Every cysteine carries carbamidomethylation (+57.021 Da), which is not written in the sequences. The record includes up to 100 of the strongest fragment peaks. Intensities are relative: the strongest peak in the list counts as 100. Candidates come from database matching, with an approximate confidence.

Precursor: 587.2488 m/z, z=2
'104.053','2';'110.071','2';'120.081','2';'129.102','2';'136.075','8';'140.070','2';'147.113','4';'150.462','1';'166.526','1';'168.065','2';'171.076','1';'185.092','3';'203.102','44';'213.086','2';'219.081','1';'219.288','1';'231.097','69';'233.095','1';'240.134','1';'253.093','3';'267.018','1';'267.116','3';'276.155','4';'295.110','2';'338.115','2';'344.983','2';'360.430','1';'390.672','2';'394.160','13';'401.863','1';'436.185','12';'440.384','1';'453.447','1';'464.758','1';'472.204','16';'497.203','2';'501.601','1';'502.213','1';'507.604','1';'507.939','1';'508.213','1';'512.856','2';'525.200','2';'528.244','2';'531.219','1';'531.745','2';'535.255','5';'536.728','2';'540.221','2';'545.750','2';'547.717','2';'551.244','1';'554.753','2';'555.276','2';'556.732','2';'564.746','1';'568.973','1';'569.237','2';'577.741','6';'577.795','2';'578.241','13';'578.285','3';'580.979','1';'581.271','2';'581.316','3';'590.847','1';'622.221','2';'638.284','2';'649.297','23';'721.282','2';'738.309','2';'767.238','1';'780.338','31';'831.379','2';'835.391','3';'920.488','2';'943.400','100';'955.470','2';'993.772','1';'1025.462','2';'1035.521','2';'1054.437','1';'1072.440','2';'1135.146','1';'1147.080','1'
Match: TEYMNVCEK - 99%
Mods: only the fixed ones
Chemical formula: C48H76N12O18S2
Calculated monoisotopic mass: 1172.4842 Da
Error: -1.0 ppm
Intensity explained: 78%
Bonds covered: 8 of 8
Ions assigned: y1 (147.113) | y2 (276.155) | y3 (436.185) | y4 (535.255) | y5 (649.297) | y6 (780.338) | y6(2+) (390.672) | y7 (943.400) | y7(2+) (472.204) | y8 (1072.440) | y8(2+) (536.728) | b2 (231.097) | b3 (394.160) | b4 (525.200) | b6 (738.309) | y1-H2O (129.102) | y8-H2O (1054.437) | b2-H2O (213.086) | b5-NH3 (622.221) | b6-NH3 (721.282) | a2 (203.102) | a4 (497.203) | precursor-H2O(2+) (578.241) | YM-CO internal (267.116) | YM internal (295.110) | Imm-M (104.053) | Imm-Y (136.075)

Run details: Conditions of this sample: run type: standard. Fragmentation used: HCD. Material: synthetic peptides.